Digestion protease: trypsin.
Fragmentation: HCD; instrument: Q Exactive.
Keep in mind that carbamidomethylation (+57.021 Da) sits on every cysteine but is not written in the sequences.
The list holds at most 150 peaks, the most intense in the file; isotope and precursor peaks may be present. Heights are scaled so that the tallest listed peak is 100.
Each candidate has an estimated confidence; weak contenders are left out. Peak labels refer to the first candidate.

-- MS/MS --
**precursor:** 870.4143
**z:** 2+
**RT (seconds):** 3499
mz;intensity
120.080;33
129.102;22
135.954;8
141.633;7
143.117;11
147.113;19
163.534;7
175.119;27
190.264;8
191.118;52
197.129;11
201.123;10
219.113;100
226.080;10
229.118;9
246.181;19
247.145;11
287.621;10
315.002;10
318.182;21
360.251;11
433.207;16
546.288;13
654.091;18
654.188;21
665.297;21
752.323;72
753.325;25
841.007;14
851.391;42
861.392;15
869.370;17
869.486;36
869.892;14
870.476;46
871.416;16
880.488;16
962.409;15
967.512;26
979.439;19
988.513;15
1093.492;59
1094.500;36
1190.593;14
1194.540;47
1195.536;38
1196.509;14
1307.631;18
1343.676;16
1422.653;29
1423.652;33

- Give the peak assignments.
    120.080 imm(F)
  129.102 y1-H2O
  147.113 y1
  191.118 a2
  201.123 internal DL-CO
  219.113 b2
  229.118 internal DL
  246.181 y2
  247.145 internal FV
  318.182 b3
  433.207 b4
  546.288 b5
  665.297 y6
  752.323 y7
  753.325 y7 isotope
  851.391 y8
  988.513 b9
  1093.492 y10
  1094.500 y10 isotope
  1194.540 y11
  1195.536 y11 isotope
  1307.631 y12
  1422.653 y13
  1423.652 y13 isotope

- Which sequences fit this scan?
  1. AFVDLTNQVSCSGDVK [near certain, 99%]

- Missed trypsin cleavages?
  No site was missed.

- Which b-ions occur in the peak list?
  b2, b3, b4, b5 and b9.

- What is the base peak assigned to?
  m/z 219.113 is b2: the first 2 residues (AF), charge 1+.